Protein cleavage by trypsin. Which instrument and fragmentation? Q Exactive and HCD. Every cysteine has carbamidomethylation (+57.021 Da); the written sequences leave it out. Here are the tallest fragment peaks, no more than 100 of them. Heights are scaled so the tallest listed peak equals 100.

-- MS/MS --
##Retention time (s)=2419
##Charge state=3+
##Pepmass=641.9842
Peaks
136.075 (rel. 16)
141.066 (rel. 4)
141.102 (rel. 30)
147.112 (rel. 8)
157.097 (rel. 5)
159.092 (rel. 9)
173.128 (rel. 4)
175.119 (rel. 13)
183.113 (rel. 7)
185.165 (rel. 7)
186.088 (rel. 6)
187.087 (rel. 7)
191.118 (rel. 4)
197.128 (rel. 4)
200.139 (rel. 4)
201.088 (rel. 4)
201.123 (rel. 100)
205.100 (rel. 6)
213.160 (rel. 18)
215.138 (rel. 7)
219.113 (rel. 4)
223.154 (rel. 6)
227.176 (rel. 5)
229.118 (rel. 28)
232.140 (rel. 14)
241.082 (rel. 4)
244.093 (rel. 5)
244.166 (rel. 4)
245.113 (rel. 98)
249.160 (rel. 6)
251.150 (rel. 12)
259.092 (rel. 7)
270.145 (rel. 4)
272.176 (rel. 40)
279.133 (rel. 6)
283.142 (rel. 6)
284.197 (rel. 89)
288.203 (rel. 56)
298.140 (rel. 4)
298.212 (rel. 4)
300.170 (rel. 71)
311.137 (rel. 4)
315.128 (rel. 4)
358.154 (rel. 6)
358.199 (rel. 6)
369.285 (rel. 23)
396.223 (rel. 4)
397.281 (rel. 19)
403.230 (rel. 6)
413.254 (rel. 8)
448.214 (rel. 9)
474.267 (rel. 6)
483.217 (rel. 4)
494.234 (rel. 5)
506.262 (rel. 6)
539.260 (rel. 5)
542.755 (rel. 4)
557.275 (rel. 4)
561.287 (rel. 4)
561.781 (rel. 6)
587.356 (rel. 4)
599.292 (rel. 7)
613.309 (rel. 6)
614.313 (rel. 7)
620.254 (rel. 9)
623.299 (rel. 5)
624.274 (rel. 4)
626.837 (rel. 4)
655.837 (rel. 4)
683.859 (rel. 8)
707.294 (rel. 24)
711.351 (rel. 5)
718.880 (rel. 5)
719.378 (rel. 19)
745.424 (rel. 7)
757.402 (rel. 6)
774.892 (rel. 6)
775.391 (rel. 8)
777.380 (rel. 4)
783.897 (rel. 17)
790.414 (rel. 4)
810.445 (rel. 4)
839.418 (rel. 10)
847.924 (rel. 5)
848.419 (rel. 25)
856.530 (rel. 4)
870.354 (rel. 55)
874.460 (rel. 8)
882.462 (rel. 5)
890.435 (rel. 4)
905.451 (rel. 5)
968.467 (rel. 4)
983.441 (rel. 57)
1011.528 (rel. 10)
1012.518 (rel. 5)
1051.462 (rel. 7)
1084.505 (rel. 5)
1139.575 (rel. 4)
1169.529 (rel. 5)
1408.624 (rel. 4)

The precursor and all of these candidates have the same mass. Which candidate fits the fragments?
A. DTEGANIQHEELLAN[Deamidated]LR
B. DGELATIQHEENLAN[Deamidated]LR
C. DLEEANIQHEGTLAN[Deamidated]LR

C, namely DLEEANIQHEGTLAN[Deamidated]LR.

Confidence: 99%
Fragment matches:
| m/z | ion |
|---|---|
| 175.12 | y_1+ |
| 201.12 | a_2+ |
| 229.12 | b_2+ |
| 288.20 | y_2+ |
| 315.13 | internal EAN |
| 403.23 | y_3+ |
| 474.27 | y_4+ |
| 506.26 | y_9++ |
| 561.29 | y_10-H2O++ |
| 561.78 | y_10-NH3++ |
| 587.36 | y_5+ |
| 626.84 | y_11++ |
| 683.86 | y_12++ |
| 719.38 | y_13++ |
| 745.42 | y_7+ |
| 774.89 | y_14-H2O++ |
| 775.39 | y_14-NH3++ |
| 783.90 | y_14++ |
| 839.42 | y_15-H2O++ |
| 848.42 | y_15++ |
| 874.46 | y_8+ |
| 1011.53 | y_9+ |
| 1139.58 | y_10+ |